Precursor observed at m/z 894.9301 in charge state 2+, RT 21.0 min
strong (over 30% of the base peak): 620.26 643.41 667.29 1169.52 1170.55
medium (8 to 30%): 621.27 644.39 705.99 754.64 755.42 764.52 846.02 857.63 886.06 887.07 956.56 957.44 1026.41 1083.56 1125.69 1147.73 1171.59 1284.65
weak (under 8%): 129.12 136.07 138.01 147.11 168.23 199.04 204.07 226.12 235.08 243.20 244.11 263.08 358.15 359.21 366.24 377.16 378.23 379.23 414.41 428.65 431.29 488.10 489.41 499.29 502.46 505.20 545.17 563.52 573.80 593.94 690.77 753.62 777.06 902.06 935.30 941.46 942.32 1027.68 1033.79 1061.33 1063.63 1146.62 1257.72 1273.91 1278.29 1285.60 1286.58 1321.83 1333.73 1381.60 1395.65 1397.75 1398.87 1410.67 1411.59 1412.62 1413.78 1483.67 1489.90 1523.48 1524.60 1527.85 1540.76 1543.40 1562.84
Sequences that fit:
1) VYNKDPSHAFNHMTK (99%)
Mods: none
Elemental formula: C79H117N23O23S
Calculated mass: 1787.8413 Da
Error: +2.4 ppm
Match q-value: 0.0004
Stretches of unproven order: V1-Y2, P6-H8, A9-H12, M13-T14
Peaks accounted for: b5 at 620.26 | y10 at 1169.52 | y10 iso1 at 1170.55 | precursor-H2O 2+ at 886.06 | b5 iso1 at 621.27 | y11 at 1284.65 | b12 2+ at 705.99 | b2 at 263.08 | y11 iso1 at 1285.60 | y1-H2O at 129.12 | b8 at 941.46 | imm Y at 136.07 | a2 at 235.08 | y3 at 379.23 | b4 at 505.20 | y12 at 1412.62 | b3 at 377.16 | y1 at 147.11 | y4-NH3 at 499.29 | b4-NH3 at 488.10 | b13-NH3 at 1524.60 | b12 at 1410.67 | b12 iso1 at 1411.59 | y12 iso1 at 1413.78

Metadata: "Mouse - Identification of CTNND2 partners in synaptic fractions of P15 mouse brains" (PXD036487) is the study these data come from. The sample comes from Mus musculus. Conditions of this sample: strain: Swiss; material: brain synaptic membrane fraction; time: postnatal day 15. Proteolysis: trypsin. Instrument: Orbitrap Fusion (fragmentation by HCD). Fragments were measured at unit resolution, so match them within 0.5 m/z.